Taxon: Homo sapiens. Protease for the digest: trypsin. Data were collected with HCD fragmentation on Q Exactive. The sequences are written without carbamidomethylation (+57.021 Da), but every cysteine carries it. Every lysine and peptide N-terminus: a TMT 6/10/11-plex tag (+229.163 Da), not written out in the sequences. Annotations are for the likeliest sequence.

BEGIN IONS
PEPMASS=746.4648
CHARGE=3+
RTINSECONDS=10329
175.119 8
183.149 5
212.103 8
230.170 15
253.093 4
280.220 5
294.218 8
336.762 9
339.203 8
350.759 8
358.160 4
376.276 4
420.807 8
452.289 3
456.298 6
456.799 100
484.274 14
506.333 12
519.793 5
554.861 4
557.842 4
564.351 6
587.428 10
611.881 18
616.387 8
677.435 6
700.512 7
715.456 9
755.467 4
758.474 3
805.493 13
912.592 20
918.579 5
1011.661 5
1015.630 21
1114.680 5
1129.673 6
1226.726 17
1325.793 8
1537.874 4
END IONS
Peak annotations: {"y1+ +R": 175.119, "y4+ +LYI": 564.351, "y5+ +I": 677.435, "y6+ +Q": 805.493, "y7+ +L": 918.579, "y8+ +P": 1015.630, "y9+ +N": 1129.673, "y10+ +P": 1226.726, "y11+ +V": 1325.793, "y13+ +PD": 1537.874, "b1+ +K": 587.428, "b1++": 294.218, "b2+ +L": 700.512, "b2++": 350.759, "b4+ +PD": 912.592, "b4++": 456.799, "b5+ +V": 1011.661, "b5++": 506.333, "b6++ +P": 554.861, "b7++ +N": 611.881, "PN internal": 212.103, "PLQ internal": 339.203, "PLQI internal": 452.289, "tag ion": 230.170}
Shortlist:
- KLPDVPNPLQILYIR, 0.99
Mods: only the fixed ones; Calculated monoisotopic mass: 2236.3713 Da; Error: +0.6 ppm; Share of listed intensity explained: 77%; Backbone bonds with an ion: 11 of 14; Source protein: FAD synthase (FLAD1, Q8NFF5); Residues the ladder does not order: P3-D4, L12-I14